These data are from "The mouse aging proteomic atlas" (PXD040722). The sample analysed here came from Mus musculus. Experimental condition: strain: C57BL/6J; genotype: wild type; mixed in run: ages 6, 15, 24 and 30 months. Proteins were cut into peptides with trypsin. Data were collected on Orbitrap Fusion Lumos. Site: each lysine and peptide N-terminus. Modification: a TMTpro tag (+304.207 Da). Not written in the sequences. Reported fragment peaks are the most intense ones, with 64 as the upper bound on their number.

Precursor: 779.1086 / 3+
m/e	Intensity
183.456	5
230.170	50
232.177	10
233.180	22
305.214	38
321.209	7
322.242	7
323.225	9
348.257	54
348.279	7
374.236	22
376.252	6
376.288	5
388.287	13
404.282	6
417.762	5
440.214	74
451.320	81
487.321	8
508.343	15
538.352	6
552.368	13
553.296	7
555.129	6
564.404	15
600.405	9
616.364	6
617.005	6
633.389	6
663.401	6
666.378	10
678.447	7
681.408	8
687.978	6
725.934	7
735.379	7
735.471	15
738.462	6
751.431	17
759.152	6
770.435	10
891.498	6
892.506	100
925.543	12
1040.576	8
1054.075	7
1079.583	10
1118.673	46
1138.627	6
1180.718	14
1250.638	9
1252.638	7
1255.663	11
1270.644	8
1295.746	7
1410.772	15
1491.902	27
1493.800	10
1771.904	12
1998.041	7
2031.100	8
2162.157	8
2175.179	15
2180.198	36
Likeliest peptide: GGTLKDDDW[+3.9949]GNIK 0.90
Elemental formula: C84[13C]21H170N20[15N]6O32
Intensity explained: 23%
Bonds covered: 8 of 12
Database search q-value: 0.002
Protein match: Ubiquitin carboxyl-terminal hydrolase 14 (Usp14, Q9JMA1)
Species: Mus musculus
Neutral mass: 2334.304 Da
Order taken from the database: G1-L4, K5-D6
Ions assigned: {"451.320": "y1", "305.214": "intact tag", "564.404": "y2", "1410.772": "b8", "735.471": "y4", "1180.718": "b6", "925.543": "y5", "1771.904": "b11", "1040.576": "y6", "1295.746": "b7", "678.447": "y3", "633.389": "b4"}